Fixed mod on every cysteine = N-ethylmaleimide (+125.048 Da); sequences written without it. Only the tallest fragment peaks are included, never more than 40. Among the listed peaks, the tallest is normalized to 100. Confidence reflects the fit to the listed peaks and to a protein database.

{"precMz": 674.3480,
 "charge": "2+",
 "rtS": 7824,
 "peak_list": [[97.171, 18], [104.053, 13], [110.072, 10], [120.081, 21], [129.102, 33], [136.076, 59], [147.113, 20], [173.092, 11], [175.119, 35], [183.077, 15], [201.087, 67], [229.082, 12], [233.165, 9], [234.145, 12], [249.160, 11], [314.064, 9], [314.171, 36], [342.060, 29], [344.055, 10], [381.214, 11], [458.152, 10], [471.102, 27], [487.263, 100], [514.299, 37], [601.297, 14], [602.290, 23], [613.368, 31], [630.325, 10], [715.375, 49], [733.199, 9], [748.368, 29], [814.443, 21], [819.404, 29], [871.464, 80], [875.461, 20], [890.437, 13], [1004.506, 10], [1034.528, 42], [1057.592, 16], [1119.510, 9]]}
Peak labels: 487.263 = y4, 871.464 = y8, 201.087 = b2, 136.076 = imm Y, 715.375 = y6, 1034.528 = y9, 314.171 = b3, 175.119 = y1, 602.290 = y5, 814.443 = y7, 183.077 = b2-H2O, 173.092 = a2
Candidate peptides:
1) EALYGVLDPNTR [99%]
Mods: none; Explained intensity: 53%; Cleavages seen: 8 of 11; Taxon: Drosophila melanogaster; Observed mass: 1346.681 Da

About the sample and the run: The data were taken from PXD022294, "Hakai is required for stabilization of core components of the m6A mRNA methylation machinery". Species: Drosophila melanogaster. Proteins were subjected to digestion with trypsin. Run on Q Exactive Plus, fragmented with HCD.